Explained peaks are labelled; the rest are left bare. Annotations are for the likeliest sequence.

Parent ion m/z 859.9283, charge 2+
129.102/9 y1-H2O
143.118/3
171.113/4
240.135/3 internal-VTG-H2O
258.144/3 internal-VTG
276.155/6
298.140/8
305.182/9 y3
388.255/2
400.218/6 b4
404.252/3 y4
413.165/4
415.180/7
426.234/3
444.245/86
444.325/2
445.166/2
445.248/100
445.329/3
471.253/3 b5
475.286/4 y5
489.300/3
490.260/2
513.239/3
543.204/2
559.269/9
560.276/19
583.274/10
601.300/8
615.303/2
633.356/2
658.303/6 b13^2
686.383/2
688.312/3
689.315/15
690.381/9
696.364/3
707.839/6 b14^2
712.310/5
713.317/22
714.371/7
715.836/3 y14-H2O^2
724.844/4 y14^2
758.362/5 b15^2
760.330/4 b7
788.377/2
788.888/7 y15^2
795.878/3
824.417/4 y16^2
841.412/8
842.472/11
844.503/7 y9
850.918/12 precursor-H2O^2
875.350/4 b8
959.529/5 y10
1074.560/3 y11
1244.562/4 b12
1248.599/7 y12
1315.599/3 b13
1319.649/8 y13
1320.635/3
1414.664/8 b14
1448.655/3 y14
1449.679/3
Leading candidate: AAKEAC[Propionamide]DDGRGVAVTGK
Probability: 0.90
Formula: C69H119N23O26S; Theoretical neutral mass: 1717.8417 Da; Bond coverage: 12 of 16; From protein: succinate dehydrogenase (Amuc_0985, B2UQS9); Organism: Akkermansia muciniphila; Order taken from the database: G9-V12, G16-K17

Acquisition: The sample under study is from Akkermansia muciniphila ATCC BAA-835. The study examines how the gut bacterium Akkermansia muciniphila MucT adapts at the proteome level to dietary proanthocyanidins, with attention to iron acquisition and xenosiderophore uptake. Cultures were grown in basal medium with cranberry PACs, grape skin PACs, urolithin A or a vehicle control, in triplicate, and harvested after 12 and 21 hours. Proteins were proteolysed with trypsin. The spectra come from Orbitrap Exploris 480, and fragmentation was by HCD.